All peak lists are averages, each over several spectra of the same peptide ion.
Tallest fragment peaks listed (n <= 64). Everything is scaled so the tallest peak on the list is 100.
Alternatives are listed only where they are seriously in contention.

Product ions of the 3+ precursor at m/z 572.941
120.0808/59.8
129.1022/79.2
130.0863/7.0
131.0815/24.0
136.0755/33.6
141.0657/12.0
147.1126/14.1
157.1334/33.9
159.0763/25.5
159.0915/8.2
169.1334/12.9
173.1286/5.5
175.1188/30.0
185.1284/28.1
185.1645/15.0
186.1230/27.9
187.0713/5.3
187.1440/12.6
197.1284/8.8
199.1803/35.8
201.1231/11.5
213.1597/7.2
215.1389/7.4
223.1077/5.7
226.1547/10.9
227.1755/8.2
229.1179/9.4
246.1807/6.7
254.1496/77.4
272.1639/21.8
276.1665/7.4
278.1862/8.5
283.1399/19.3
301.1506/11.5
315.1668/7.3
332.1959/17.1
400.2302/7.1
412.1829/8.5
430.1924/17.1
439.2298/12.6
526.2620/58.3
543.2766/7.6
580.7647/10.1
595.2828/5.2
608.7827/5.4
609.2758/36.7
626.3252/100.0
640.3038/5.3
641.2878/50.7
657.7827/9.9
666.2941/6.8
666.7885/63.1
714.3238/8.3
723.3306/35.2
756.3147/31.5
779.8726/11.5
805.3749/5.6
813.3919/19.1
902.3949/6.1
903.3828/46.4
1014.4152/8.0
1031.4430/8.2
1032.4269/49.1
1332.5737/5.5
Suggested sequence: GTLIDGKEFDN(+0.98)SYTR
Confidence in the match: 99%
Formula: C74H113N19O28 | Intensity explained: 65% | Protein's organism: Escherichia coli | Residues the ladder does not order: G1-T2
Peak labels:
imm F	120.08
a2	131.08
imm Y	136.08
b2-H2O	141.07
b2	159.08
y1	175.12
GK internal	186.12
TL-CO internal	187.14
TL-H2O internal	197.13
LI-CO internal	199.18
ID-CO internal	201.12
TL internal	215.14
LI internal	227.18
ID internal	229.12
b3-H2O	254.15
b3	272.16
y2	276.17
DGK internal	301.15
GKE internal	315.17
DGKE internal	430.19
y3	439.23
y4	526.26
y9++	580.76
y10++	609.28
y5	641.29
y11-H2O++	657.78
y11++	666.79
y12-H2O++	714.32
y12++	723.33
y6	756.31
y13++	779.87
y7	903.38
y8-H2O	1014.42
y8	1032.43
y11	1332.57

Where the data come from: The sample originates from Escherichia coli. The technique used to fragment the peptides was HCD.